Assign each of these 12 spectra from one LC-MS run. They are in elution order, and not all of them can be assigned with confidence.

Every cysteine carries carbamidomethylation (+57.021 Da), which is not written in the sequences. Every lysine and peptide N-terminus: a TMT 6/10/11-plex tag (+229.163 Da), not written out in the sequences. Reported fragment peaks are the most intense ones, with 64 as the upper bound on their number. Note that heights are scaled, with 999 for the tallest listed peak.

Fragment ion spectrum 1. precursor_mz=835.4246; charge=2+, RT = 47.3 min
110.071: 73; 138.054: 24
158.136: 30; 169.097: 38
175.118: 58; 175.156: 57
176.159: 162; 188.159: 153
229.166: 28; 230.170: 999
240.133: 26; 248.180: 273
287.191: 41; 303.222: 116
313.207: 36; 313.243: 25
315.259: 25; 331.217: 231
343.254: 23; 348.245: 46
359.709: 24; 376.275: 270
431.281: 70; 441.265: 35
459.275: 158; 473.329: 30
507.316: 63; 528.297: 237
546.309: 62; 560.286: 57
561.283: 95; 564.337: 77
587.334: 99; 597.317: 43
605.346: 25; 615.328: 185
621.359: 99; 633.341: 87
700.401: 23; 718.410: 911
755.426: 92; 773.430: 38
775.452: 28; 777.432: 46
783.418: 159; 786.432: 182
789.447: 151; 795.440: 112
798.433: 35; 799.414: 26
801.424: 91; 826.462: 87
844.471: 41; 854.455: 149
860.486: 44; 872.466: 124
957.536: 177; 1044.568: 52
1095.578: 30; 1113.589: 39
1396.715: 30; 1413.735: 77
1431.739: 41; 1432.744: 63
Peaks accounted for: 376.28 = y1; 507.32 = y2; 564.34 = y3; 621.36 = y4; 718.41 = y5; 789.45 = y6; 860.49 = y7; 957.54 = y8; 331.22 = b1; 459.28 = b2; 546.31 = b3; 1113.59 = y10-98; 441.27 = b2-18; 528.30 = b3-18; 615.33 = b4-98; 783.42 = b6-98; 854.46 = b7-98; 303.22 = a1; 431.28 = a2; 786.43 = precursor-98^2+; 169.10 = internal PA; 240.13 = internal PAA; 230.17 = tag ion
Interpretation: TQSS(+79.97)PAAPGGMK
Est. probability: 0.60
Competing matches: TQS(+79.97)SPAAPGGMK (prob. 0.35)

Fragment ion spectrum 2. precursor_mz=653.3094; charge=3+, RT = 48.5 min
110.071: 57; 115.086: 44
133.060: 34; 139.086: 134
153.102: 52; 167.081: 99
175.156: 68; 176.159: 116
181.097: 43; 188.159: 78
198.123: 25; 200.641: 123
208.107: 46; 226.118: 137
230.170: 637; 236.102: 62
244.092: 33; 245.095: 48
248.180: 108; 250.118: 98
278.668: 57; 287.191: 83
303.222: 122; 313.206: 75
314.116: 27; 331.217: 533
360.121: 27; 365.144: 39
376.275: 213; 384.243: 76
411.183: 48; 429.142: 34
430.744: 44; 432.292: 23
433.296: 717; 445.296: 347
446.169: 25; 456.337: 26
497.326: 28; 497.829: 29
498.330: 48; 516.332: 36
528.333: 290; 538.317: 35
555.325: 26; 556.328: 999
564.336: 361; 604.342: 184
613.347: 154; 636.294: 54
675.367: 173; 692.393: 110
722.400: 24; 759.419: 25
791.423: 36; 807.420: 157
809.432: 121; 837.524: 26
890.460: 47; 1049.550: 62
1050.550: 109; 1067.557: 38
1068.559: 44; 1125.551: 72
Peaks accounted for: 376.28 = y1; 433.30 = y2; 564.34 = y3; 692.39 = y4; 807.42 = y5; 331.22 = b1; 556.33 = b3; 675.37 = y4-17; 890.46 = y6-64; 538.32 = b3-18; 722.40 = b5-18; 809.43 = b6-98; 303.22 = a1; 528.33 = a3; 198.12 = internal PQ-28; 226.12 = internal PQ; 244.09 = internal DQ; 245.10 = internal PM(+15.99); 360.12 = internal PM(+15.99)D; 230.17 = tag ion
Interpretation: TPQPSS(+79.97)PM(+15.99)DQMGK
Est. probability: 0.70
Competing matches: TPQPS(+79.97)SPM(+15.99)DQMGK (prob. 0.25)

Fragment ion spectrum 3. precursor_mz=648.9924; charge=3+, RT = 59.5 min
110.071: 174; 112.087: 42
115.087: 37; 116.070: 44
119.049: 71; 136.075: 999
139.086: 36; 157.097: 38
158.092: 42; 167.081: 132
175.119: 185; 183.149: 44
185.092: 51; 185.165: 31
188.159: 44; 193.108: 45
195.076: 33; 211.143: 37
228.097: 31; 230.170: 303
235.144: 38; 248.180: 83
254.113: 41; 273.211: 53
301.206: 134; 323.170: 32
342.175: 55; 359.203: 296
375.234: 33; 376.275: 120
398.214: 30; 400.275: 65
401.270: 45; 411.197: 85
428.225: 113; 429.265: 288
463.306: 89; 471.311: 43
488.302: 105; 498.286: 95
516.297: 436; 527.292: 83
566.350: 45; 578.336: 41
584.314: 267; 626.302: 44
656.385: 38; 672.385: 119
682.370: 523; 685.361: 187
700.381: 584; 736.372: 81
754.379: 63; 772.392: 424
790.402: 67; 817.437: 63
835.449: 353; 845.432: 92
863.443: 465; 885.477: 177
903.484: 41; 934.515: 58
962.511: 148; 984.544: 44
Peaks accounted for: 175.12 = y1; 359.20 = y3; 301.21 = b1; 429.27 = b2; 516.30 = b3; 700.38 = b5; 863.44 = b6; 962.51 = b7; 158.09 = y1-17; 342.18 = y3-17; 428.23 = y4-98; 527.29 = y5-98; 584.31 = y6-98; 685.36 = y7-98; 772.39 = y8-98; 885.48 = y9-98; 984.54 = y10-98; 498.29 = b3-18; 682.37 = b5-18; 845.43 = b6-18; 273.21 = a1; 401.27 = a2; 488.30 = a3; 672.39 = a5; 835.45 = a6; 934.52 = a7; 157.10 = internal GV; 167.08 = internal SP-18; 185.09 = internal SP; 112.09 = imm R-17; 136.08 = imm Y; 230.17 = tag ion
Interpretation: AQSPSYVISTGVS(+79.97)PSR
Est. probability: 0.99
Competing matches: none

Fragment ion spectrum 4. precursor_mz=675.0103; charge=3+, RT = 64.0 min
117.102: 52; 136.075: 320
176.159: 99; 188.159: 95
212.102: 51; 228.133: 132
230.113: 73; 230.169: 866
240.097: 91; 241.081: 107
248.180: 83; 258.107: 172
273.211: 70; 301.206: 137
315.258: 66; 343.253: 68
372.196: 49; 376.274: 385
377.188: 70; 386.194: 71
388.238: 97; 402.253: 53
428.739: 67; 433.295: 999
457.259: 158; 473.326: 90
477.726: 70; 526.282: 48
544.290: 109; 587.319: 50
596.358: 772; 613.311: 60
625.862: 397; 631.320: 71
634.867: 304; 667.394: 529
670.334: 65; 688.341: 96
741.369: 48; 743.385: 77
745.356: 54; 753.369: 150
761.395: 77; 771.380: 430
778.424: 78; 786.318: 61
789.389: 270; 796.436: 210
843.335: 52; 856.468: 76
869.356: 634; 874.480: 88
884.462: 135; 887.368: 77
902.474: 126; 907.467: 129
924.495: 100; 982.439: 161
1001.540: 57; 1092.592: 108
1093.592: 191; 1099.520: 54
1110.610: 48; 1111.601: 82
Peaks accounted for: 376.27 = y1; 433.30 = y2; 596.36 = y3; 667.39 = y4; 796.44 = y5; 924.50 = y6; 301.21 = b1; 388.24 = b2; 786.32 = b6; 887.37 = b7; 1099.52 = b9; 778.42 = y5-18; 907.47 = y6-17; 457.26 = b3-98; 544.29 = b4-98; 631.32 = b5-98; 688.34 = b6-98; 789.39 = b7-98; 869.36 = b7-18; 902.47 = b8-98; 982.44 = b8-18; 1001.54 = b9-98; 273.21 = a1; 228.13 = internal VQ; 230.11 = internal QE-28; 240.10 = internal QE-18; 258.11 = internal QE; 136.08 = imm Y; 230.17 = tag ion
Interpretation: ASS(+79.97)SSGTIVQEAYGK
Est. probability: 0.50
Competing matches: ASSS(+79.97)SGTIVQEAYGK (prob. 0.30); ASSSS(+79.97)GTIVQEAYGK (prob. 0.15)

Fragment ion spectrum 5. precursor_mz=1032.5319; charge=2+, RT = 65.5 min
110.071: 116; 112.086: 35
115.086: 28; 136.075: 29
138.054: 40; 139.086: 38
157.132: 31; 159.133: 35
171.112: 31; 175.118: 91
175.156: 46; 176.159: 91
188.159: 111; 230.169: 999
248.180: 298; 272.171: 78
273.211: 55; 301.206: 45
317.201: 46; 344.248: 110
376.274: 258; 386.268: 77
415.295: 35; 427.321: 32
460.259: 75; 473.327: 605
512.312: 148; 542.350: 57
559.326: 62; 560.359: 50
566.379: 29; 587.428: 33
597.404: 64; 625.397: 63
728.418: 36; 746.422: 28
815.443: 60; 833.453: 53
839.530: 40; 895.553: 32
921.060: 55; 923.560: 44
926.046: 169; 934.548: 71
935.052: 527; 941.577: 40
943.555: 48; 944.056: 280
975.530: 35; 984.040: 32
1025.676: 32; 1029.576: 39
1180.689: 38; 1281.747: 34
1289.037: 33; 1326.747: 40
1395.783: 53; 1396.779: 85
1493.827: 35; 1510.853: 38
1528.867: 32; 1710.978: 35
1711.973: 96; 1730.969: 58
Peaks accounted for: 376.27 = y1; 473.33 = y2; 560.36 = y3; 746.42 = y5; 833.45 = y6; 386.27 = b1; 542.35 = y3-18; 728.42 = y5-18; 815.44 = y6-18; 1029.58 = y8-98; 512.31 = b3-98; 625.40 = b4-98; 839.53 = b6-98; 415.30 = a2; 112.09 = imm R-17; 230.17 = tag ion
Interpretation: RGS(+79.97)LTLT(+79.97)ISGESPK
Est. probability: 0.60
Competing matches: RGSLT(+79.97)LT(+79.97)ISGESPK (prob. 0.10); RGS(+79.97)LTLTIS(+79.97)GESPK (prob. 0.10); RGS(+79.97)LTLTISGES(+79.97)PK (prob. 0.10)

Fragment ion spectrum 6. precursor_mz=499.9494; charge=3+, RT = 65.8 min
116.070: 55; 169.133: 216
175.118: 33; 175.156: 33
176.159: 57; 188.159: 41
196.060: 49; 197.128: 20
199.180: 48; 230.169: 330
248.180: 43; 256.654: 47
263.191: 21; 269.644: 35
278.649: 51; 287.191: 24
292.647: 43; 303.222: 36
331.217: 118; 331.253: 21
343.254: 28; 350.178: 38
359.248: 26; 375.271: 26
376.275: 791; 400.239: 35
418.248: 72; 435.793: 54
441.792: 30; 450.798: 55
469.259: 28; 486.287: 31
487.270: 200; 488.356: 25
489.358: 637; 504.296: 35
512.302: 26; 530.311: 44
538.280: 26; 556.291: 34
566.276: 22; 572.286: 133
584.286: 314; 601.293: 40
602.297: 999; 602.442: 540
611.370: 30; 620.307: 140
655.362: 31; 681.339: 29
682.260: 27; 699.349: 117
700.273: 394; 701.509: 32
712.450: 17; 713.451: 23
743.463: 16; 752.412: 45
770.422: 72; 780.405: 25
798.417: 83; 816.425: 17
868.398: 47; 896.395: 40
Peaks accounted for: 376.28 = y1; 489.36 = y2; 602.44 = y3; 701.51 = y4; 331.22 = b1; 418.25 = b2; 700.27 = b4; 896.40 = b6; 359.25 = y1-17; 400.24 = b2-18; 487.27 = b3-98; 602.30 = b4-98; 682.26 = b4-18; 699.35 = b5-98; 798.42 = b6-98; 303.22 = a1; 868.40 = a6; 169.13 = internal PV-28; 197.13 = internal PV; 230.17 = tag ion
Interpretation: TSS(+79.97)DPVLLK
Est. probability: 0.95
Competing matches: TS(+79.97)SDPVLLK (prob. 0.05)

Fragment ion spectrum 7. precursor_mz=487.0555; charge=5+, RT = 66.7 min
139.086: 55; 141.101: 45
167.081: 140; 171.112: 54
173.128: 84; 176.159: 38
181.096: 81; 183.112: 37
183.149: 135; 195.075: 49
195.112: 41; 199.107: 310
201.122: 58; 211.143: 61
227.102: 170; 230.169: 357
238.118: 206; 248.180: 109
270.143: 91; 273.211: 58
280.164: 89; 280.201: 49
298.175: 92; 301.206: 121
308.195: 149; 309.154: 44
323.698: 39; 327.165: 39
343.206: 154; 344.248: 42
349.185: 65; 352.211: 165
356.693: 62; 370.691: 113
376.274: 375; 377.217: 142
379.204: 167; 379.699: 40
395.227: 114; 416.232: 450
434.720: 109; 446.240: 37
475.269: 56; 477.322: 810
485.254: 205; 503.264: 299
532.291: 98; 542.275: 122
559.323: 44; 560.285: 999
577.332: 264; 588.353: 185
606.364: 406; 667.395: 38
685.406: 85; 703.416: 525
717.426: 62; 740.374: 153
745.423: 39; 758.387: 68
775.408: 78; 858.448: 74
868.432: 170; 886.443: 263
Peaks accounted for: 376.27 = y1; 477.32 = y2; 606.36 = y3; 703.42 = y4; 352.21 = y4^2+; 301.21 = b1; 416.23 = b2; 503.26 = b3; 560.29 = b4; 758.39 = b6; 886.44 = b7; 588.35 = y3-18; 685.41 = y4-18; 343.21 = y4-18^2+; 485.25 = b3-18; 542.28 = b4-18; 740.37 = b6-18; 868.43 = b7-18; 273.21 = a1; 475.27 = a3; 532.29 = a4; 858.45 = a7; 171.11 = internal PT-28; 173.13 = internal LS-28; 181.10 = internal PT-18; 183.11 = internal LS-18; 183.15 = internal PL-28; 195.11 = internal PP; 199.11 = internal PT; 201.12 = internal LS; 211.14 = internal PL; 227.10 = internal PE; 280.16 = internal PLS-18; 298.18 = internal PLS; 308.20 = internal PPL; 309.15 = internal PTQ-18; 327.17 = internal PTQ; 395.23 = internal PPLS; 230.17 = tag ion
Interpretation: ADSGPTQPPLSLS(+79.97)PAPETK
Est. probability: 0.70
Competing matches: ADSGPTQPPLS(+79.97)LSPAPETK (prob. 0.25)

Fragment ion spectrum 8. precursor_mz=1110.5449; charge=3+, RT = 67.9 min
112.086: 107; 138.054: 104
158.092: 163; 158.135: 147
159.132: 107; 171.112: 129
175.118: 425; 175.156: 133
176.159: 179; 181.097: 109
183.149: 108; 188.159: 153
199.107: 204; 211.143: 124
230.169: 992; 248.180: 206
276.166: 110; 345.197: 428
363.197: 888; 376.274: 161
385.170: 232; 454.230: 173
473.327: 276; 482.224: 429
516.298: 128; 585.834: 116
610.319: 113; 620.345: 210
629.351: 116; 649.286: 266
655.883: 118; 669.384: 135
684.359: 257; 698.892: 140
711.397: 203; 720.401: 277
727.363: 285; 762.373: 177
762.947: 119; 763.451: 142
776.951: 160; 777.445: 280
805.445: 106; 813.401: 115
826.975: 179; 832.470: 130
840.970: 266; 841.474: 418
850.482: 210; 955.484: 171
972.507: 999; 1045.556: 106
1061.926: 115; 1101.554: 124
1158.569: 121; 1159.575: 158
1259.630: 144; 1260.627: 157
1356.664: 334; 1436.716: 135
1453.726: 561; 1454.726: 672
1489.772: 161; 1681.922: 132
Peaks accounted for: 175.12 = y1; 276.17 = y2; 363.20 = y3; 649.29 = y6; 762.37 = y7; 972.51 = y9; 1101.55 = y10; 1158.57 = y11; 1259.63 = y12; 1356.66 = y13; 1453.73 = y14; 727.36 = y14^2+; 345.20 = b1; 1454.73 = b9; 158.09 = y1-17; 955.48 = y9-17; 684.36 = b5-98; 813.40 = b6-98; 585.83 = b7-98^2+; 629.35 = b8-98^2+; 1436.72 = b9-18; 171.11 = internal LG; 181.10 = internal PT-18; 183.15 = internal PL-28; 199.11 = internal PT; 211.14 = internal PL; 385.17 = internal PTGE; 482.22 = internal PPTGE; 610.32 = internal PLLGND; 112.09 = imm R-17; 230.17 = tag ion; 1159.58 = y11 iso1; 1260.63 = y12 iso1
Interpretation: DGRGS(+79.97)EKSVT(+79.97)IQPPTGEPLLGNDSTR
Est. probability: 0.85
Competing matches: DGRGS(+79.97)EKS(+79.97)VTIQPPTGEPLLGNDSTR (prob. 0.10)

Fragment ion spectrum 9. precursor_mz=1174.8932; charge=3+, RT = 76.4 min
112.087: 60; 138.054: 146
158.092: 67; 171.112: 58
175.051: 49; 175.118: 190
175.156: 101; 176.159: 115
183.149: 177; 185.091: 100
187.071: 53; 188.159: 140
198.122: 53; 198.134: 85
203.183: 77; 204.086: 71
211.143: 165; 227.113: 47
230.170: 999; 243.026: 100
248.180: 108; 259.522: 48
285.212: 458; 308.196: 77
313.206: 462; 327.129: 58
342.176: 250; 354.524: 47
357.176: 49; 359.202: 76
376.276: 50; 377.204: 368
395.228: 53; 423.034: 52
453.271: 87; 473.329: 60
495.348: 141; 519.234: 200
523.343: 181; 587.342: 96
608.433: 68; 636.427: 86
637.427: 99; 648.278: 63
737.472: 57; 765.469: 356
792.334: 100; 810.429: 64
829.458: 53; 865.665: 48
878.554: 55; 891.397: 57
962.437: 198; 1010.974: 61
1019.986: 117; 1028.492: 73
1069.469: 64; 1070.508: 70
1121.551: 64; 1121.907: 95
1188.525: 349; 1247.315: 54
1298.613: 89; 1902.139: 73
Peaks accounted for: 175.12 = y1; 359.20 = y3; 519.23 = y4; 648.28 = y5; 792.33 = y7; 891.40 = y8; 962.44 = y9; 1188.53 = y11; 1028.49 = y19^2+; 377.20 = b1; 587.34 = b3; 829.46 = b5; 158.09 = y1-17; 342.18 = y3-17; 1019.99 = y19-17^2+; 1298.61 = y25-98^2+; 523.34 = b3-64; 636.43 = b4-64; 765.47 = b5-64; 878.55 = b6-64; 308.20 = internal PPL; 357.18 = internal ELGG; 395.23 = internal PPLS; 453.27 = internal PLLE; 112.09 = imm R-17; 230.17 = tag ion
Interpretation: M(+15.99)PLLELGGETT(+79.97)PPLSTERSPEAVGSECPSR
Est. probability: 0.55
Competing matches: M(+15.99)PLLELGGET(+79.97)TPPLSTERSPEAVGSECPSR (prob. 0.20); M(+15.99)PLLELGGETTPPLSTERS(+79.97)PEAVGSECPSR (prob. 0.10); none of these (prob. 0.15)

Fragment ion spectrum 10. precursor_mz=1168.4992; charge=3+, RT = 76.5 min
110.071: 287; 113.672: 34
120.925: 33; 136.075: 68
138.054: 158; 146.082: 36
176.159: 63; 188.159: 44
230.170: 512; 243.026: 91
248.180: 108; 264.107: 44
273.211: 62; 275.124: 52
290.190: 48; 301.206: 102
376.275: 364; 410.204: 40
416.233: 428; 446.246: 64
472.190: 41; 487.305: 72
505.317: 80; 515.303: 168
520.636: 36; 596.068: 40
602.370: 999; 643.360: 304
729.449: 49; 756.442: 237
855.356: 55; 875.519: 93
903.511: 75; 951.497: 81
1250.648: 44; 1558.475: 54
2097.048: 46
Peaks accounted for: 376.28 = y1; 505.32 = y2; 602.37 = y3; 951.50 = y6; 1250.65 = y9; 301.21 = b1; 416.23 = b2; 515.30 = b3; 643.36 = b4; 756.44 = b5; 903.51 = b6; 273.21 = a1; 487.31 = a3; 875.52 = a6; 275.12 = internal HH; 110.07 = imm H; 136.08 = imm Y; 230.17 = tag ion
Interpretation: ADVQLFM(+15.99)DDDS(+79.97)YSHHS(+79.97)GLEYADPEK
Est. probability: 0.25
Competing matches: ADVQLFM(+15.99)DDDSYS(+79.97)HHS(+79.97)GLEYADPEK (prob. 0.20); ADVQLFM(+15.99)DDDS(+79.97)YS(+79.97)HHSGLEYADPEK (prob. 0.15); ADVQLFM(+15.99)DDDSY(+79.97)SHHS(+79.97)GLEYADPEK (prob. 0.10); none of these (prob. 0.30)

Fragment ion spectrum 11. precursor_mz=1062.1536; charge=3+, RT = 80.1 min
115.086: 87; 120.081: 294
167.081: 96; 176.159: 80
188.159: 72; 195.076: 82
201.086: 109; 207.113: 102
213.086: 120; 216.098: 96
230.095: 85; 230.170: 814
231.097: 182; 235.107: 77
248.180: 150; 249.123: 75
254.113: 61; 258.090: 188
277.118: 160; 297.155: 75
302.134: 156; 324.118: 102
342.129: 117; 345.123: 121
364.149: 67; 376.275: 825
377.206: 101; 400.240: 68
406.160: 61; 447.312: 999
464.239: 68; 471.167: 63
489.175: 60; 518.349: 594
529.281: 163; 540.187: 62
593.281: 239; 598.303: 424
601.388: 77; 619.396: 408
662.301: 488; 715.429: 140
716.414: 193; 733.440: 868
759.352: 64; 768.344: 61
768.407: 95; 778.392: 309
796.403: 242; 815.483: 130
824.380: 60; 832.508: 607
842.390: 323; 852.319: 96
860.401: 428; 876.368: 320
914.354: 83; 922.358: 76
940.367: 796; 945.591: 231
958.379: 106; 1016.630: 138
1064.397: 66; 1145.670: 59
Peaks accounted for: 376.28 = y1; 447.31 = y2; 518.35 = y3; 619.40 = y4; 733.44 = y5; 832.51 = y6; 945.59 = y7; 1016.63 = y8; 1145.67 = y9; 377.21 = b1; 464.24 = b2; 593.28 = b3; 958.38 = b6; 601.39 = y4-18; 715.43 = y5-18; 716.41 = y5-17; 815.48 = y6-17; 400.24 = b2-64; 529.28 = b3-64; 662.30 = b4-98; 759.35 = b5-98; 860.40 = b6-98; 940.37 = b6-18; 201.09 = internal EA; 207.11 = internal SF-28; 213.09 = internal ET-18; 216.10 = internal NT; 230.10 = internal PC-28; 231.10 = internal ET; 235.11 = internal SF; 249.12 = internal FE-28; 258.09 = internal PC; 277.12 = internal FE; 302.13 = internal TEA; 345.12 = internal PCS; 364.15 = internal SFE; 406.16 = internal FEE; 489.18 = internal PCSGS; 120.08 = imm F; 230.17 = tag ion
Interpretation: M(+15.99)SES(+79.97)PTPCSGSSFEETEALVNTAAK
Est. probability: 0.98
Competing matches: none

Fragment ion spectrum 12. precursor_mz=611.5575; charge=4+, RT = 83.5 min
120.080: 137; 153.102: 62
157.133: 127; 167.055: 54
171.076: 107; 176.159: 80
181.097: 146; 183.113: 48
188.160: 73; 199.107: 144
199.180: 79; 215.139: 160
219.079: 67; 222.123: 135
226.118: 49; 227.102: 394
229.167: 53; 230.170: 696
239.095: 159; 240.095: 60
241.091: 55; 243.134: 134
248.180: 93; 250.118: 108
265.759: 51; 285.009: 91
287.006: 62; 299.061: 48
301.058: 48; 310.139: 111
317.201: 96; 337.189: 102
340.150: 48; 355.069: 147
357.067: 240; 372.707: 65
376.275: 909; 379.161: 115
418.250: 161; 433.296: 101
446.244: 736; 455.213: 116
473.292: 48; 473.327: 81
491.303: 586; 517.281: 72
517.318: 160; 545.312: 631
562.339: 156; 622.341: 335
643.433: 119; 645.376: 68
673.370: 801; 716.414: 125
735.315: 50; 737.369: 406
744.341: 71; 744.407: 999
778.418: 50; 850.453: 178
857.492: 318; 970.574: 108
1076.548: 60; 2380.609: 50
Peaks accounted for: 376.28 = y1; 491.30 = y2; 622.34 = y3; 737.37 = y4; 850.45 = y5; 1076.55 = y7; 317.20 = b1; 446.24 = b2; 545.31 = b3; 673.37 = b4; 744.41 = b5; 857.49 = b6; 970.57 = b7; 473.29 = y2-18; 418.25 = a2; 517.32 = a3; 645.38 = a4; 716.41 = a5; 199.11 = internal PE-28; 215.14 = internal IE-28; 227.10 = internal PE; 243.13 = internal IE; 455.21 = internal PELD; 230.17 = tag ion
Interpretation: SEVQAIIEST(+79.97)PELDMDK
Est. probability: 0.70
Competing matches: SEVQAIIES(+79.97)TPELDMDK (prob. 0.30)

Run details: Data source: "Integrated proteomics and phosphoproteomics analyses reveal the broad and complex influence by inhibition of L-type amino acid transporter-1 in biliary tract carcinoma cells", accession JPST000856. The biological source of the sample is Homo sapiens. Experimental condition: strain: KKU-213; material: biliary tract cancer cells; extract: IMAC phosphopeptide enrichment. The peptides come from proteins digested with trypsin. Analysis was carried out on Q Exactive.